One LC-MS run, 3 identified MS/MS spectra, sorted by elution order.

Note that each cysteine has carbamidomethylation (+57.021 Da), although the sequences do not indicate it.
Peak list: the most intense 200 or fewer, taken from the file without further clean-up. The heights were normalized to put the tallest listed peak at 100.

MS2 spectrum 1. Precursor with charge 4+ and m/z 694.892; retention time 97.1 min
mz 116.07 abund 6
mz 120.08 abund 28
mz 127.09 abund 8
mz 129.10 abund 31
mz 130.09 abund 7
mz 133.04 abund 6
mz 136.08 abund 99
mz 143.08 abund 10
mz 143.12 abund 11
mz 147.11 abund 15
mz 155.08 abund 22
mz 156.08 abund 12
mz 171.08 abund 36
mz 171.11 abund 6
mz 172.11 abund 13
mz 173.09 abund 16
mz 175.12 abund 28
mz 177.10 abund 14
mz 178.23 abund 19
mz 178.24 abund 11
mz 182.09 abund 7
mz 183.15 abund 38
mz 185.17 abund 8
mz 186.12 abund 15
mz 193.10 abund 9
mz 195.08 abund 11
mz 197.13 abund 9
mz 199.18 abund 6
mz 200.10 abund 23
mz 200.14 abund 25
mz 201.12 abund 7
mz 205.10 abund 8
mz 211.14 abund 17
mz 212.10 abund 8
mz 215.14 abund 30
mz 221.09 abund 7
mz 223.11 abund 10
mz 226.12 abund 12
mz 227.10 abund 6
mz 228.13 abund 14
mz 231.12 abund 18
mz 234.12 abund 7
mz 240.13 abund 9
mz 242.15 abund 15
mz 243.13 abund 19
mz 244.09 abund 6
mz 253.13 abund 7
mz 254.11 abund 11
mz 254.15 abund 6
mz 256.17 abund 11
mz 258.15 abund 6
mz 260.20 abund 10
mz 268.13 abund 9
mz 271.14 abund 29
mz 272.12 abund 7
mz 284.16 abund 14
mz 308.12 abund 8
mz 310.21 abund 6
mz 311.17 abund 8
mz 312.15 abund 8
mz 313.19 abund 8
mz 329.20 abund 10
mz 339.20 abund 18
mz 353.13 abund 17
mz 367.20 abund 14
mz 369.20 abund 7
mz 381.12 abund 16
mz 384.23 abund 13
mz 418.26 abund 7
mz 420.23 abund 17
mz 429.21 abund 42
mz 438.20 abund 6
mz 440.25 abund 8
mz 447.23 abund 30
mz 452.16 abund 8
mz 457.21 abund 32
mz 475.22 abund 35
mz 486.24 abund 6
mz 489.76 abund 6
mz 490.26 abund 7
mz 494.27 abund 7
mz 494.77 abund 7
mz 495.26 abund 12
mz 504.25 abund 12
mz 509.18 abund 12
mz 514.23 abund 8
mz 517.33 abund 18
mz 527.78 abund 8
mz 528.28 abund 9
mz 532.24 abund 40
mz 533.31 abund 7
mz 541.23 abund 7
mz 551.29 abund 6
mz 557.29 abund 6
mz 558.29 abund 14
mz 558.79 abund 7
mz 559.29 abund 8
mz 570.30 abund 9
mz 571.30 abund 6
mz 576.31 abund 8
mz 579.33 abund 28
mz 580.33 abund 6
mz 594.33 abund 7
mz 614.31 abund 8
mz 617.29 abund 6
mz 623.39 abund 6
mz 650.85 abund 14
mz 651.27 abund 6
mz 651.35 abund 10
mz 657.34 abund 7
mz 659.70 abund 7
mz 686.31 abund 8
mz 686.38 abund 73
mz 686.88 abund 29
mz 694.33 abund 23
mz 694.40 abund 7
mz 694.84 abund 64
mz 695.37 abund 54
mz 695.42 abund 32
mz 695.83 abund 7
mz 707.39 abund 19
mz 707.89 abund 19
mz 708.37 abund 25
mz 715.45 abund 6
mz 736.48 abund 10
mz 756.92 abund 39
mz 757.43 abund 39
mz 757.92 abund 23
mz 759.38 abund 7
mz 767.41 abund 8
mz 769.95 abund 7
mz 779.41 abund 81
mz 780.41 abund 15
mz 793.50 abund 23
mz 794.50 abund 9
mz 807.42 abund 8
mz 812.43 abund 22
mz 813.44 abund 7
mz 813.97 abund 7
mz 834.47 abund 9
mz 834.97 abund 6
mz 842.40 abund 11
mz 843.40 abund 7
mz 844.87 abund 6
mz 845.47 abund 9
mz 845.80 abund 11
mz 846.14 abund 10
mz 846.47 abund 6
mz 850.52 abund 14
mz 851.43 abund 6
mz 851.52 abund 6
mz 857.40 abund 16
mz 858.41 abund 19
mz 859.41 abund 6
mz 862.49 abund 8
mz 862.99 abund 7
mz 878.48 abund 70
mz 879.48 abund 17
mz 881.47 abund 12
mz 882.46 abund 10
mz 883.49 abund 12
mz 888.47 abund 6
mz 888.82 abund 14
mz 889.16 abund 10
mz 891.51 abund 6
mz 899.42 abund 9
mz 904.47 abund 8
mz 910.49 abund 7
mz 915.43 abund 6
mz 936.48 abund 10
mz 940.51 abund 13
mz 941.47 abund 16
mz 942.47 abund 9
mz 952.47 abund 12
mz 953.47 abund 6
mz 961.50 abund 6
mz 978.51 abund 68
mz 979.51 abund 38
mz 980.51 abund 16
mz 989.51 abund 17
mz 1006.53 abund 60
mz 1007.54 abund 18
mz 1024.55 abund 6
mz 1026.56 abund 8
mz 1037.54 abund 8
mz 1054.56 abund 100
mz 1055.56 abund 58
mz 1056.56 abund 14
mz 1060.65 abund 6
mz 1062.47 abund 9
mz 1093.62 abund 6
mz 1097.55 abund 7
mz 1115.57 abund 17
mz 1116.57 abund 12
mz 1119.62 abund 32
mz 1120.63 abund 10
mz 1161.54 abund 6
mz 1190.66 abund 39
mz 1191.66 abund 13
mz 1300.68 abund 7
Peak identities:
147.11	y1+ +K
260.20	y2+ +L
420.23	y3+ +C
533.31	y4+ +I
767.41	y6+ +SF
881.47	y7+ +N
978.51	y8+ +P
489.76	y8++
1115.57	y9+ +H
558.29	y9++
1300.68	y11+ +GK
650.85	y11++
707.39	y12++ +L
756.92	y13++ +V
845.47	y22+++
888.47	y23+++ +E
243.13	b2+ +IE
883.49	b7+
940.51	b8+ +G
1054.56	b9+ +N
527.78	b9++
576.31	b10++ +P
129.10	y1-H2O+
130.09	y1-NH3+
1097.55	y9-H2O+
1037.54	b9-NH3+
215.14	a2+
1026.56	a9+
310.21	int PIV
559.29	int PNSFI
120.08	immonium F
133.04	immonium C(cam)
490.26	y8++ iso1
528.28	b9++ iso1
558.79	y9++ iso1
651.35	y11++ iso1
707.89	y12++ iso1
757.43	y13++ iso1
757.92	y13++ iso2
845.80	y22+++ iso1
846.14	y22+++ iso2
846.47	y22+++ iso3
979.51	y8+ iso1
980.51	y8+ iso2
1055.56	b9+ iso1
1056.56	b9+ iso2
1116.57	y9+ iso1
Best candidate: IEEIRLEGNPIVLGKHPNSFICLK (fairly high)
Mods: only the fixed ones
Formula: C125H206N34O35S
Protein's organism: Homo sapiens
Residues the ladder does not order: E3-E7, G14-K15, S19-F20

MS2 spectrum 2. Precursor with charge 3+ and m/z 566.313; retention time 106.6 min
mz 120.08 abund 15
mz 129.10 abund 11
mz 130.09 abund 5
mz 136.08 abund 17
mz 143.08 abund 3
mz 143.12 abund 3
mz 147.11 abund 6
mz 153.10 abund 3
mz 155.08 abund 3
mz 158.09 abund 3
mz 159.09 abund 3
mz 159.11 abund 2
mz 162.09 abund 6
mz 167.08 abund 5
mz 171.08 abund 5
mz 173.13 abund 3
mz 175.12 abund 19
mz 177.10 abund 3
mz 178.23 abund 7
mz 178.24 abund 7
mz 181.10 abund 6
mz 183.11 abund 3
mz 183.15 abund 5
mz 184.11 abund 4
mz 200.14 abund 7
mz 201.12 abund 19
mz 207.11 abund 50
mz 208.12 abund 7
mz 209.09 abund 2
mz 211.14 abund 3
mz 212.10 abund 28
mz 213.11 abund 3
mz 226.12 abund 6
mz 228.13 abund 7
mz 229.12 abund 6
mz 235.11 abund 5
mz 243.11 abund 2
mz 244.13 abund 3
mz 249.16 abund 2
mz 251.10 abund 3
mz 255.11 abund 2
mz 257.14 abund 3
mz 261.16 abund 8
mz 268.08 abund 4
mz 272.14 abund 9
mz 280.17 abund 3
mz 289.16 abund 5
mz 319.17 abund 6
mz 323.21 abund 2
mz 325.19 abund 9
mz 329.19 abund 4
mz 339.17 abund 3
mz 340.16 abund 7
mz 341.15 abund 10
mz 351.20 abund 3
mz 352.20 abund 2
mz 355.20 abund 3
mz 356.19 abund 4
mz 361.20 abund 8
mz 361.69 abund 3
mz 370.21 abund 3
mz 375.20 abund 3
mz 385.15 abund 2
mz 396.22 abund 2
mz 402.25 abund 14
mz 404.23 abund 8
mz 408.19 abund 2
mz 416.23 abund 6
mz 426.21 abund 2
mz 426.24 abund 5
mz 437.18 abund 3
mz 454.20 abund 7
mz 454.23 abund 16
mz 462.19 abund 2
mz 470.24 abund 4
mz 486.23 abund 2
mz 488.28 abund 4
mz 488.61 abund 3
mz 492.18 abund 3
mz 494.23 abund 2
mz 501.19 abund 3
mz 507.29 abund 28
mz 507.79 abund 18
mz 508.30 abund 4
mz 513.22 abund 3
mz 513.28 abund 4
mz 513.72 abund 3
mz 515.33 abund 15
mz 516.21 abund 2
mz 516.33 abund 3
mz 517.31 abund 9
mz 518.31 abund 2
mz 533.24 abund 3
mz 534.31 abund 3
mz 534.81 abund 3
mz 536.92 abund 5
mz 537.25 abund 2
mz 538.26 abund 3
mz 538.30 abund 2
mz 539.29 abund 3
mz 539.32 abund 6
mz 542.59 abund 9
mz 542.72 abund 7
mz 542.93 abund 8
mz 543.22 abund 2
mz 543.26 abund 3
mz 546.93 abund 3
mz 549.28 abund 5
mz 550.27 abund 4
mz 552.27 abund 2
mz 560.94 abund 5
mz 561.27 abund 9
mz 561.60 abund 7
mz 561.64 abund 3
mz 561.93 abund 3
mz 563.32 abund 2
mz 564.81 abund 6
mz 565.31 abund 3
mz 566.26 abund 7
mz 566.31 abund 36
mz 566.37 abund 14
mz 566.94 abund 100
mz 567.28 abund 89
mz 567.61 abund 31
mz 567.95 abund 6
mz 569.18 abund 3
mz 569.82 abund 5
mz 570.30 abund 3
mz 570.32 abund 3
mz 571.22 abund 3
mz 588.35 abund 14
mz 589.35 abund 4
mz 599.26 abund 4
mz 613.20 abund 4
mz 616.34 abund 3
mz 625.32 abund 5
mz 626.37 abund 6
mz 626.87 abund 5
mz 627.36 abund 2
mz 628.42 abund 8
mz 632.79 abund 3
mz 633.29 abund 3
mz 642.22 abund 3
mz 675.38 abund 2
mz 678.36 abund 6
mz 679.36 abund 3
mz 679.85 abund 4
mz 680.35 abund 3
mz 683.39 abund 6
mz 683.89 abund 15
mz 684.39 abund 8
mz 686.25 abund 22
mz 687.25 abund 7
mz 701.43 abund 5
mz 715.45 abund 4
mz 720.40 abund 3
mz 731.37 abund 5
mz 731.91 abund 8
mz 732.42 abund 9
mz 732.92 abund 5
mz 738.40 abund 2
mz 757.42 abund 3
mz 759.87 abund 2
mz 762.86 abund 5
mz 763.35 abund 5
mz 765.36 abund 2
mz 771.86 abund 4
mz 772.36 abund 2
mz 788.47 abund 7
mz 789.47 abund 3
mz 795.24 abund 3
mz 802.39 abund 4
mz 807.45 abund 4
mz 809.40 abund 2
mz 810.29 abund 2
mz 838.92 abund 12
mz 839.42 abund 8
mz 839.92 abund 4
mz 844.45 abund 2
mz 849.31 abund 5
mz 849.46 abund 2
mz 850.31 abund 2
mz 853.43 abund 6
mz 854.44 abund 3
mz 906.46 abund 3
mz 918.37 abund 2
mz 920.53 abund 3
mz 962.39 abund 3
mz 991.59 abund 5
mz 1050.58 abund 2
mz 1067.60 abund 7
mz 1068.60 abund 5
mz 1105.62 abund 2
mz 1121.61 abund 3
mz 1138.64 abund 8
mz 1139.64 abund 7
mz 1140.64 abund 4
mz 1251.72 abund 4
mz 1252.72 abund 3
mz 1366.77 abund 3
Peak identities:
147.11	y1+ +K
261.16	y2+ +N
538.26	y4+ +NY
807.45	y6+ +RL
404.23	y6++
920.53	y7+ +I
1067.60	y8+ +F
534.31	y8++
1138.64	y9+ +A
569.82	y9++
1251.72	y10+ +L
626.37	y10++
683.39	y11++ +N
731.91	y12++ +P
488.28	y12+++
235.11	b2+ +SF
129.10	y1-H2O+
130.09	y1-NH3+
244.13	y2-NH3+
1050.58	y8-NH3+
1121.61	y9-NH3+
207.11	a2+
325.19	int PNL
396.22	int PNLA
120.08	immonium F
136.08	immonium Y
208.12	a2+ iso1
488.61	y12+++ iso1
534.81	y8++ iso1
570.32	y9++ iso1
626.87	y10++ iso1
732.42	y12++ iso1
732.92	y12++ iso2
1068.60	y8+ iso1
1139.64	y9+ iso1
1140.64	y9+ iso2
1252.72	y10+ iso1
Best candidate: SFPNLAFIRLNYNK (high)
Mods: none
Formula: C80H121N21O20
Protein's organism: Homo sapiens
Residues the ladder does not order: S1-F2, R9-L10, N11-Y12

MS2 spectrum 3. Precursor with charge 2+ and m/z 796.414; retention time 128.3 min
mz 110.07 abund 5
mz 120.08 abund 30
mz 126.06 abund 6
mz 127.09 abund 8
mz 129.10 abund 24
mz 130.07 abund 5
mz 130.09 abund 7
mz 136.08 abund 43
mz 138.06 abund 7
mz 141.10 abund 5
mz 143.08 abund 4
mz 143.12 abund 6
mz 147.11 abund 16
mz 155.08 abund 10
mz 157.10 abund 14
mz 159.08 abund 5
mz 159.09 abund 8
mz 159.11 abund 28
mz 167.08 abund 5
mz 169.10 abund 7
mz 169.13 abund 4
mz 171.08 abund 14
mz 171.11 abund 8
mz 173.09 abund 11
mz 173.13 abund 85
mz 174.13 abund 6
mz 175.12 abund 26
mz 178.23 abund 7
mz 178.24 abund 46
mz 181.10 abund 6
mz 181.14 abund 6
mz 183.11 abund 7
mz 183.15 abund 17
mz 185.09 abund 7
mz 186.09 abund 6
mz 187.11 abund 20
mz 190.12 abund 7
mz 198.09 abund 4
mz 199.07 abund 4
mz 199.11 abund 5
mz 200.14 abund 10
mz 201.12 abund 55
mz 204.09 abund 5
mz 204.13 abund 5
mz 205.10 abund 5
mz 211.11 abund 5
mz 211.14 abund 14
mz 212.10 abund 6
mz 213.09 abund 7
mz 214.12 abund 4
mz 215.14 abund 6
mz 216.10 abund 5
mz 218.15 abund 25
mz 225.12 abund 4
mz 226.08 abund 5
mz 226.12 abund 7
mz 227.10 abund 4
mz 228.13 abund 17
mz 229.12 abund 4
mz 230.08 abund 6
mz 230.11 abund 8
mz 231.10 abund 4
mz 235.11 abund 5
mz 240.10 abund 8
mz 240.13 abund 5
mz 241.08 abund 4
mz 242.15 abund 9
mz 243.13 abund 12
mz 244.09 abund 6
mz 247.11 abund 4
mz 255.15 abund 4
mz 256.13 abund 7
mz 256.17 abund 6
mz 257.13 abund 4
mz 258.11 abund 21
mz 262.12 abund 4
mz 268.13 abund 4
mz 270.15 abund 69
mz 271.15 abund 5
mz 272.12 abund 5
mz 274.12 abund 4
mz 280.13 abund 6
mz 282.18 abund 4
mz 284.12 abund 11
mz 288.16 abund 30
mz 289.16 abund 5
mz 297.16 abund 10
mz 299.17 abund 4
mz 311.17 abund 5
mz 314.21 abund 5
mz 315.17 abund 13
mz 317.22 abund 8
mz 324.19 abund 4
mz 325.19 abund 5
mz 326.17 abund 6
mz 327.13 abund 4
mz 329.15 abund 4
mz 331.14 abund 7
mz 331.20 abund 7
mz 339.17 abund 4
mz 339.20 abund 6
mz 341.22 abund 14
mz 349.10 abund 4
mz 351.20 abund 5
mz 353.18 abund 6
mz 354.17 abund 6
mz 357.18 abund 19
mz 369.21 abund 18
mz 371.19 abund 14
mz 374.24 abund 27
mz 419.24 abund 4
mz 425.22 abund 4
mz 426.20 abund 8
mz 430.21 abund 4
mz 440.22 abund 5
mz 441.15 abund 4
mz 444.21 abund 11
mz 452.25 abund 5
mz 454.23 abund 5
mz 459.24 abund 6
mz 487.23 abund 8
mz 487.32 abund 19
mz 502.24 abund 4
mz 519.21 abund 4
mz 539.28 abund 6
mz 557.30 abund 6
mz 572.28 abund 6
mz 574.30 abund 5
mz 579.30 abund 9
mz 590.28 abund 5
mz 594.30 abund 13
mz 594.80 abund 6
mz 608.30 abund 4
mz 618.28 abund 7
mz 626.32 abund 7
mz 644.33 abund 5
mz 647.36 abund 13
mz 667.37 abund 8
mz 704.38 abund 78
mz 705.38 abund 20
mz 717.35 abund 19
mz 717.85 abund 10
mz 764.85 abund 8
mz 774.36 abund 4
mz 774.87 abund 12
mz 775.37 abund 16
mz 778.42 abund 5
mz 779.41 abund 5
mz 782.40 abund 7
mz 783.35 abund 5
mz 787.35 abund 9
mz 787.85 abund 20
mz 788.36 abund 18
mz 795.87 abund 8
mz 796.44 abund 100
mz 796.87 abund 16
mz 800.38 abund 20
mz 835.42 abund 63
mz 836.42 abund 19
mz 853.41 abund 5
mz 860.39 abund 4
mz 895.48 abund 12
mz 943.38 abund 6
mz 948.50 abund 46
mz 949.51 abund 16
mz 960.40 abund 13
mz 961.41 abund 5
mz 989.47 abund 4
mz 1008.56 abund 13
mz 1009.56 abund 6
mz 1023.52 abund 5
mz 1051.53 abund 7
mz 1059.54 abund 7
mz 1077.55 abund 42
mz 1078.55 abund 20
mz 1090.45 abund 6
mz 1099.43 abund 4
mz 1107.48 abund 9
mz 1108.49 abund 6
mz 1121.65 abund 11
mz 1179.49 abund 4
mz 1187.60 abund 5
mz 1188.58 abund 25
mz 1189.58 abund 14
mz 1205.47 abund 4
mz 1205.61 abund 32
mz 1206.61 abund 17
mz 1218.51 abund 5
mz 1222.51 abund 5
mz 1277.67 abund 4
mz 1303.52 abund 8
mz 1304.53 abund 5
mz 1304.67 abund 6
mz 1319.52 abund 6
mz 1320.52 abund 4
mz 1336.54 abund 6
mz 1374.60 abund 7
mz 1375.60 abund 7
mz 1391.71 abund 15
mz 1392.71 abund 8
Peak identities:
147.11	y1+ +K
218.15	y2+ +A
317.22	y3+ +V
374.24	y4+ +G
487.32	y5+ +L
647.36	y6+ +C
704.38	y7+ +G
835.42	y8+ +M
948.50	y9+ +L
1077.55	y10+ +E
1205.61	y11+ +Q
1304.67	y12+ +V
1391.71	y13+ +S
201.12	b2+ +SI
288.16	b3+ +S
644.33	b6+ +VQE
129.10	y1-H2O+
130.09	y1-NH3+
200.14	y2-H2O+
1059.54	y10-H2O+
1187.60	y11-H2O+
1188.58	y11-NH3+
594.30	y11-H2O++
183.11	b2-H2O+
270.15	b3-H2O+
369.21	b4-H2O+
626.32	b6-H2O+
173.13	a2+
143.12	int LG-CO
157.10	int GV
159.11	int SV-CO
169.10	int SV-H2O
171.11	int LG
187.11	int SV
215.14	int EL-CO
225.12	int EL-H2O
228.13	int VQ
230.11	int QE-CO
240.10	int QE-H2O
243.13	int EL
258.11	int QE
274.12	int CL
297.16	int SVQ-H2O
315.17	int SVQ
331.14	int GCL
339.17	int VQE-H2O
341.22	int LGVA
349.10	int MGC
353.18	int QEL-H2O
357.18	int VQE
371.19	int QEL
430.21	int CLGV
444.21	int SVQE
502.24	int QELM
174.13	a2+ iso1
271.15	b3-H2O+ iso1
289.16	b3+ iso1
594.80	y11-H2O++ iso1
705.38	y7+ iso1
836.42	y8+ iso1
949.51	y9+ iso1
1078.55	y10+ iso1
1189.58	y11-NH3+ iso1
1206.61	y11+ iso1
1392.71	y13+ iso1
Best candidate: SISVQELMGCLGVAK (high)
Mods: only the fixed ones
Formula: C67H118N18O22S2
Protein's organism: Homo sapiens
Residues the ladder does not order: S1-I2

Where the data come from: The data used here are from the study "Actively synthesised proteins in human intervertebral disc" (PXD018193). The biological material was derived from Homo sapiens. Sample details: material: annulus fibrosus; clinical group: adolescent idiopathic scoliosis (young, non-degenerated); treatment: ex vivo explant culture with heavy arginine and lysine in hypoxia (1% oxygen); time: 7 days; medium: arginine- and lysine-free alpha-MEM with 10% dialysed FBS, Arg6 and Lys4. Proteins were subjected to digestion with trypsin. Peptides were fragmented with HCD and the spectra were recorded on Orbitrap Fusion Lumos.